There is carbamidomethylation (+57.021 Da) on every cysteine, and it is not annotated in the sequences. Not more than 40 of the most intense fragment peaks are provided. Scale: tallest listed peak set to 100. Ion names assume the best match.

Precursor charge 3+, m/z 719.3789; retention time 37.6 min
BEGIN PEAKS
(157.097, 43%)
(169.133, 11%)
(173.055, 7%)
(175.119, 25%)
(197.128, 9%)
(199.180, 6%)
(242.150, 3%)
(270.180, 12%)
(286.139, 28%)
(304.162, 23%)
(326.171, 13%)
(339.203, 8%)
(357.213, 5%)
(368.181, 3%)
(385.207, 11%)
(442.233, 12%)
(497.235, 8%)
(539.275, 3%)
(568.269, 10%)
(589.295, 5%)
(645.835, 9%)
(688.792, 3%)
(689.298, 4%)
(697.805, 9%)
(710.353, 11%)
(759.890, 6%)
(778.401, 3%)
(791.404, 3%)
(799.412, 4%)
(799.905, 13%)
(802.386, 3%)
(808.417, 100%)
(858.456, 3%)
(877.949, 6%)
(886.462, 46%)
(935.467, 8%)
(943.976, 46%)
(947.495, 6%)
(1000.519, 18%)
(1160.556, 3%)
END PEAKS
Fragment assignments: 157.097 (b1); 169.133 (internal VP-CO); 173.055 (internal DG); 175.119 (y1); 197.128 (internal VP); 270.180 (b2); 286.139 (internal IDG); 304.162 (y2); 326.171 (internal PVE); 357.213 (a3); 385.207 (b3); 442.233 (b4); 645.835 (y10++); 710.353 (y11++); 759.890 (y12++); 799.412 (y13-H2O++); 799.905 (y13-NH3++); 808.417 (y13++); 877.949 (y15-NH3++); 886.462 (y15++); 935.467 (y16-NH3++); 943.976 (y16++); 947.495 (y7); 1000.519 (y17++); 1160.556 (y9-NH3)
Interpretation: [Carbamyl]-IIDGVPVEITEKETREER, almost certain
Modified residues: carbamylation on the N-terminus; Chemical formula: C91H154N26O34; Calculated mass: 2155.1121 Da; Protein match: Periostin (POSTN, Q15063); Protein positions: 736-753; Measured neutral mass: 2155.115 Da

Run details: The biological material was derived from Homo sapiens. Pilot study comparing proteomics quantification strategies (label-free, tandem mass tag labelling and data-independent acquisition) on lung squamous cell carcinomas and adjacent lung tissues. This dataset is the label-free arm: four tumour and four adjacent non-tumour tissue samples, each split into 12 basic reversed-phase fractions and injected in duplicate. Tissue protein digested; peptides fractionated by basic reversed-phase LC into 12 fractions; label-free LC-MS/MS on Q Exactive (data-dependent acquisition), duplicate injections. Sample details: material: lung tissue; clinical group: lung squamous cell carcinoma tumor; method: label-free LC-MS/MS, Q Exactive, basic reversed-phase fractionation; fraction: bRPLC fraction 09. The protease here was trypsin. Tandem mass spectra were obtained by HCD.